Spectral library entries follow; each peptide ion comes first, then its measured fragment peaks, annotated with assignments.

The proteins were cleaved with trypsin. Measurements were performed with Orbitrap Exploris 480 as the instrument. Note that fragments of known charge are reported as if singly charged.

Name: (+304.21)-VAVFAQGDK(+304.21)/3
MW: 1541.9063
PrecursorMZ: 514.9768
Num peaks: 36
120.0803 953 imm F
178.0525 48
210.0247 81
219.1125 66 internal FA
223.6386 53
227.0811 525
230.1685 97
263.1670 58
280.1933 121
305.2143 164 tag ion
321.2087 65
323.2243 667
341.4735 49
404.2825 255 b1
418.2559 149
451.3188 424 y1
475.3189 569 b2
538.3518 80
540.5023 50
546.3901 85 a3
566.3458 112 y2
574.3871 999 b3
582.0497 49
603.3420 55
623.3680 254 y3
633.3902 114
649.3248 49
721.4554 432 b4
746.4716 59
752.4208 54
780.4219 62
792.4912 92 b5
820.2421 53
954.7526 54
1010.2940 51
1462.6895 53
Estimated confidence: 0.99

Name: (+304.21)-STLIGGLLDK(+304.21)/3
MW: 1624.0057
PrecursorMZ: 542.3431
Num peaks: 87
110.0709 134
111.0436 22
115.0499 26 internal GG
120.0805 275
136.0755 15
136.1277 32
143.1176 71 internal IG-CO
155.0703 21
171.1127 33 internal IG
176.2110 11
183.1126 15
183.1489 151
199.1803 30
200.1391 14
201.1228 23
202.2212 11
211.1438 73
215.3135 19
227.0734 34
227.0841 116
228.1340 105 internal IGG
230.1697 99
233.1799 22
278.1819 238
282.1804 44
294.6862 14
305.2138 96 tag ion
313.2226 17
336.2193 69
337.7188 31
346.7160 28
350.1082 28
351.2151 33
351.7160 249
374.7472 29
388.2880 29
388.7447 59
390.3037 24
392.2457 83 b1
400.2437 45
418.2979 139
441.2980 12
448.2921 12
451.3192 445 y1
456.7842 35
465.2975 22 a2
472.2513 14
475.2826 73 b2-H2O
493.2929 295 b2
527.3600 31
553.1764 11
554.3544 13
555.3563 258
560.3712 20
562.3508 21
565.3425 18
566.3461 950 y2
578.3818 131 a3
588.3672 92 b3-H2O
605.3707 14
606.3774 793 b3
672.9728 15
674.3871 12
674.4303 84
679.3790 24
679.4296 357 y3
686.3848 15
702.4246 94
719.4612 207 b4
720.4177 27
748.3408 13
776.4821 190 b5
805.5093 158 a6
816.4982 22
822.0747 12
833.4399 15
833.5042 999 b6
849.5313 14 y5
906.5558 34 y6
918.5892 38 a7
946.5859 113 b7
1010.8246 13
1010.9106 15
1039.4557 12
1065.6321 40
1243.4485 14
1614.4893 14
Estimated confidence: 0.99

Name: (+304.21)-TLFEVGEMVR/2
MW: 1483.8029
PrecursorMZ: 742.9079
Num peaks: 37
110.0705 23
112.0864 12 imm R-NH3
120.0802 13 imm F
146.4732 12
158.0919 16 y1-NH3
175.1183 114 y1
203.1208 11
227.0747 40
230.1693 31
257.1597 15 y2-NH3
286.1386 12 internal EVG
305.2134 13 tag ion
405.2264 55 y3
406.2601 28 b1
476.2750 10
519.3445 25 b2
591.2883 20 y5
666.4117 25 b3
690.3575 96 y6
795.4540 82 b4
819.4023 20 y7
880.4972 14
894.5208 14 b5
951.5420 14 b6
966.4659 39 y8
1079.5509 40 y9
1080.5850 64 b7
1180.5981 17
1211.6259 15 b8
1255.6389 59
1284.6471 10
1307.6443 16
1311.6615 114
1324.6646 230
1328.6790 999
1357.6758 29
1483.8013 492
Estimated confidence: 0.99

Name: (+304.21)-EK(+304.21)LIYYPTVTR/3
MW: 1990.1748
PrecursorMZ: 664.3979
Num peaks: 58
110.0706 20
124.7406 19
136.0751 44 imm Y
137.9989 18
145.0447 17
165.5191 16
175.1184 149 y1
200.6678 17
205.2171 21
227.0786 155
230.1709 112
232.1763 47
259.1389 21 y2-NH3
305.2131 71 tag ion
312.6278 19
418.2985 20
433.7811 28 b2²⁺
434.2567 52 b1
440.4303 19
451.3175 36
490.3233 138 b3²⁺
569.3658 79
573.3332 93 y5
583.3634 77
650.8973 53
655.4132 33
736.3970 47 y6
780.4695 31
880.5097 24
899.0930 21
899.4595 166 y7
903.5167 23
991.6761 19
1003.7564 23
1012.5387 47 y8
1092.7253 125 b4
1100.6711 19
1152.6763 21
1159.3662 23
1160.1638 21
1172.6711 32
1197.7119 19
1255.7865 173 b5
1263.7235 19
1418.8545 54 b6
1606.9045 24
1664.9215 36
1670.8844 58
1672.9077 176
1674.9304 21
1676.9250 41
1678.9282 85
1679.9314 340
1682.9355 169
1708.9319 22
1831.0378 129
1836.0509 999
1991.1744 551 parent
Estimated confidence: 0.99

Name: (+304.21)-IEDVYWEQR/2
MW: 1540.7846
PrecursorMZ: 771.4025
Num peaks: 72
110.0708 185
111.0684 19
112.0865 23 imm R-NH3
136.0753 120 imm Y
139.8460 23
159.0913 128 imm W
166.0955 17
172.0864 43
175.1186 139 y1
180.8176 19
184.1549 19
186.0872 37
188.0701 20
210.0250 36
219.0764 19
227.0792 283
230.1696 64
235.1433 26
246.1555 83
265.8536 22
286.1505 71 y2-NH3
300.1819 83
303.1768 152 y2
305.2137 43 tag ion
314.1798 125
320.8881 20
334.1407 21
334.7296 19
340.1609 24
357.6959 136
379.2169 19
384.2085 50
390.3031 21 a1
393.2131 48
411.7288 25
418.2964 24 b1
419.2567 60
420.7361 23
422.2236 19
432.2195 23 y3
434.7328 74
462.2990 39
476.2534 54
487.2308 24
490.2929 180
548.1500 21
560.2782 86
565.1615 22
591.8646 18
622.0620 21
627.3522 72
658.4347 21
659.3434 50
662.3674 112 b3
686.3882 25
693.3878 20
696.3718 120
761.4323 49 b4
822.4091 77
880.4285 196 y6
924.4946 48 b5
995.4554 33 y7
1004.5736 20
1007.4866 61
1094.5225 138
1313.6145 26
1368.6476 83
1382.6556 100
1385.6625 999
1415.6692 37
1541.7860 350 parent
1572.2300 20
Estimated confidence: 0.99